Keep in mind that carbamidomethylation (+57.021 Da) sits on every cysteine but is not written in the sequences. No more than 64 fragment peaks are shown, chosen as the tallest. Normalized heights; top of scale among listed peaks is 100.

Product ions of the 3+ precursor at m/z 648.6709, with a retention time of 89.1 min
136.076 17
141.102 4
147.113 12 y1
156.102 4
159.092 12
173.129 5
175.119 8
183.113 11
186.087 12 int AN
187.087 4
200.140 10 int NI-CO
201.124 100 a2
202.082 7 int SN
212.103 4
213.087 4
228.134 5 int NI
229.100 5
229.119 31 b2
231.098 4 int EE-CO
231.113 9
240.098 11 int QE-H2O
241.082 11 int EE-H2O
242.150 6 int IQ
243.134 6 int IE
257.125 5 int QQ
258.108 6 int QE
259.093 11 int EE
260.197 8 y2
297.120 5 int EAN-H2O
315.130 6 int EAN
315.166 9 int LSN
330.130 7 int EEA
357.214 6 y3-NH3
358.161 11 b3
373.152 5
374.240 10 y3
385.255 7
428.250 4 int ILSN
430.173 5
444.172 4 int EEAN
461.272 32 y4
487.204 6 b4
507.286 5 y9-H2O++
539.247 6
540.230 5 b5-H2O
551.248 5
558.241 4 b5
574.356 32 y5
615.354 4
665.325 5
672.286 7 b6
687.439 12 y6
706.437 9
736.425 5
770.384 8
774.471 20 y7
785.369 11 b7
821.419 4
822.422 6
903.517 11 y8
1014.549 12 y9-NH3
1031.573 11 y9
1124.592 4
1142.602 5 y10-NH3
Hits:
- DIEEANIQQESILSNLK - 99%
PTMs: none; Elemental formula: C82H138N22O32; Bond coverage: 15 of 16; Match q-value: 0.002

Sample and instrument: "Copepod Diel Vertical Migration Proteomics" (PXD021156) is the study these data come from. The study examines how daily physiological rhythms and diel vertical migration affect the metabolism of the subtropical copepod Pleuromamma xiphias. Individual copepods were collected in plankton tows at different times of day, representing different phases of migration, and were analysed by label-free proteomics with repeat injections. Recorded for this sample: organism: Pleuromamma xiphias; material: whole body (single copepod); setting: open ocean, subtropical Atlantic, plankton tow. The digest was prepared with trypsin. Data were collected with HCD fragmentation on Q Exactive.